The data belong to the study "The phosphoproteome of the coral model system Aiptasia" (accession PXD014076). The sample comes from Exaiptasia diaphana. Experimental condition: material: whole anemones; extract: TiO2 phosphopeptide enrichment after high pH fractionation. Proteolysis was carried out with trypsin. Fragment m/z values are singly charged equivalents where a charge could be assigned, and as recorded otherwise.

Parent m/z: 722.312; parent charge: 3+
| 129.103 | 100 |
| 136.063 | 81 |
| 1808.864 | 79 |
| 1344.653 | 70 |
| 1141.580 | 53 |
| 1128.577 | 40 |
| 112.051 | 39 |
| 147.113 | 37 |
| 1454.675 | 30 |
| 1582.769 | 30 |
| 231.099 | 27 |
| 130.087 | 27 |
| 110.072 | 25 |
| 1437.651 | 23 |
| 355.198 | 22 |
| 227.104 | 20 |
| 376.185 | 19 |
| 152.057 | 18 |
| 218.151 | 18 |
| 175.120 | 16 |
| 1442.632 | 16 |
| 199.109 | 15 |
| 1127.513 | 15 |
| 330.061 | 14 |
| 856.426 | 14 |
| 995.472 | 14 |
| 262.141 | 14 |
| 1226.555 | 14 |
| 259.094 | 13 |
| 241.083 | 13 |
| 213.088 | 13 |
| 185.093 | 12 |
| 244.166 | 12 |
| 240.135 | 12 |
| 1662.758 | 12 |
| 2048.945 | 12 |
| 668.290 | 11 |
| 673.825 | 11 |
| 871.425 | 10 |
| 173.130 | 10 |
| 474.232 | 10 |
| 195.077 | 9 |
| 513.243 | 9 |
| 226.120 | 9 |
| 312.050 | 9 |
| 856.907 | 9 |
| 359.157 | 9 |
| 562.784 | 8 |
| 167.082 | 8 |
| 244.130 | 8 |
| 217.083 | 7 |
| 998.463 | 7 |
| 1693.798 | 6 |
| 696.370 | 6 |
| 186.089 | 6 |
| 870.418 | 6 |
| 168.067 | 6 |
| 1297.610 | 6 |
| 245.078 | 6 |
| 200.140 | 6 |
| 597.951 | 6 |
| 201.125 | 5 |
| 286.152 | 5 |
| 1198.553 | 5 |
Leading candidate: EEPEKS(+79.97)EDERPFVHNDK
ID confidence: confident, 99%
PTMs: phosphorylation on S6
Elemental formula: C88H134N25O37P
Calculated monoisotopic mass: 2163.9110 Da
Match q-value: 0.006
Source protein: Arf-GAP domain-containing protein (A0A913WTF6)
Position in protein: 578-594
Measured neutral mass: 2163.914 Da
Termini: one end was not made by the enzyme
Order taken from the database: P3-D8, E9-V13
Matched peaks: y1 (147.11) | y2 (262.14) | y3 (376.19) | y4 (513.24) | y9 (1141.58) | b2 (259.09) | y1-H2O (129.10) | y1-NH3 (130.09) | y2-H2O (244.13) | y3-NH3 (359.16) | y9-NH3²⁺ (562.78) | y12-H3PO4 (1454.68) | y13-H3PO4 (1582.77) | y15-H3PO4 (1808.86) | b2-H2O (241.08) | a2 (231.10) | int(PEK) (355.20) | immonium H (110.07)